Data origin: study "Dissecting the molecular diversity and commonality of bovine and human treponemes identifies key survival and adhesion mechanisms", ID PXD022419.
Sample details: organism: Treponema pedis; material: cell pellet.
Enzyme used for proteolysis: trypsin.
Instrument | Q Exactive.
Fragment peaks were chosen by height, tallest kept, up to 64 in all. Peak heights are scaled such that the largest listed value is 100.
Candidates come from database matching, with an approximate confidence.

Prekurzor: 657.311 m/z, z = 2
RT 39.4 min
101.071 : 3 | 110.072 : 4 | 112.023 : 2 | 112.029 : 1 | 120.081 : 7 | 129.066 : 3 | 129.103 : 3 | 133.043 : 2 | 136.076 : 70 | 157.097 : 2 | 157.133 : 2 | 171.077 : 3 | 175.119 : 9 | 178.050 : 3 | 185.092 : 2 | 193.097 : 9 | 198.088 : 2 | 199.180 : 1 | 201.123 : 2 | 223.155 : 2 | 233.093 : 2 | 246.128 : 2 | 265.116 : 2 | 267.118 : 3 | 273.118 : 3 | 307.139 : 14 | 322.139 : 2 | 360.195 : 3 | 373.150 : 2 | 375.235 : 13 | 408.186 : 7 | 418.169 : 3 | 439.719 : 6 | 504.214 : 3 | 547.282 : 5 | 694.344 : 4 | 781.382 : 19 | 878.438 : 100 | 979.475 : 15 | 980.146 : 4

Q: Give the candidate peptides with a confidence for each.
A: GGGYTPSFGDSIR - confident, 99%

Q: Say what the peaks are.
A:
immonium F 120.081
immonium Y 136.076
PS-CO internal 157.097
y1 175.119
PS internal 185.092
SI internal 201.123
YT internal 265.116
GYT internal 322.139
y3 375.235
b5-H2O 418.169
y8++ 439.719
y5 547.282
y6 694.344
y7 781.382
y8 878.438
y9 979.475

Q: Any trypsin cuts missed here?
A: No missed cleavages.

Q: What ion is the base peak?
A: mz=878.438; ion=y8; description=the last 8 residues (PSFGDSIR), charge 1+

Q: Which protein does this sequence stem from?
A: U32 family peptidase (TPE_1022, S5ZZ67, Treponema pedis), residues 343 to 355.

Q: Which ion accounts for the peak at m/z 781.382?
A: The ion observed at m/z 781.382 is y7. It represents the last 7 residues (SFGDSIR), charge 1+.